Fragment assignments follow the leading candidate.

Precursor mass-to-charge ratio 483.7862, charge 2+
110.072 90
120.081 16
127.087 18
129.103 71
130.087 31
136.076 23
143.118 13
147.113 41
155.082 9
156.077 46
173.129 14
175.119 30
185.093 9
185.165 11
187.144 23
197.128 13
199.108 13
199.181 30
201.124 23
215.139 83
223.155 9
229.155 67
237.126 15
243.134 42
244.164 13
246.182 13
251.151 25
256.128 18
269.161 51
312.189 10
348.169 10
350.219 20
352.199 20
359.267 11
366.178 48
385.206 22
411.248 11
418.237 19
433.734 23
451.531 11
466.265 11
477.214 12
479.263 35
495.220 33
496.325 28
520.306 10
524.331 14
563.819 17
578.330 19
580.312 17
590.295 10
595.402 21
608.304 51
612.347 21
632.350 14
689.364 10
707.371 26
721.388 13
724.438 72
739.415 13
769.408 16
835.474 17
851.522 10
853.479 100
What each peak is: 110.072 is immonium H, 129.103 is y1-H2O, 130.087 is y1-NH3, 147.113 is y1, 215.139 is a2, 223.155 is internal-HI-CO, 229.155 is y2-NH3, 243.134 is b2, 246.182 is y2, 251.151 is internal-HI, 348.169 is internal-EVH-H2O, 350.219 is internal-VHI, 359.267 is y3, 366.178 is internal-EVH, 418.237 is y7-H2O^2, 479.263 is internal-EVHI, 495.220 is internal-EEVH, 496.325 is y4, 580.312 is a5, 590.295 is b5-H2O, 608.304 is b5, 721.388 is b6, 724.438 is y6, 835.474 is y7-H2O, 853.479 is y7
Best hit: IEEVHIVK
ID confidence: very high
Bonds covered: 6 of 7; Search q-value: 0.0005

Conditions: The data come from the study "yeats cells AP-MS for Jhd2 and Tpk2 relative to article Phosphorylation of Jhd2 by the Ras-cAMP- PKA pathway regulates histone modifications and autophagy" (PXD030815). Source organism: Saccharomyces cerevisiae. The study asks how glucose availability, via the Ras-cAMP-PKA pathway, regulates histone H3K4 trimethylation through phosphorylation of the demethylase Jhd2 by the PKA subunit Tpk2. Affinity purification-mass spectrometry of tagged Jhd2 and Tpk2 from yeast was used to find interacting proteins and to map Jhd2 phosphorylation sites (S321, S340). Experimental condition: material: affinity-purified protein complexes from cell lysate; medium: YPD rich medium; time: grown to OD600 1.0; extract: anti-FLAG or IgG bead affinity purification, on-bead trypsin digest. The digest was prepared with trypsin. MS2 spectra: HCD, acquired on Q Exactive HF.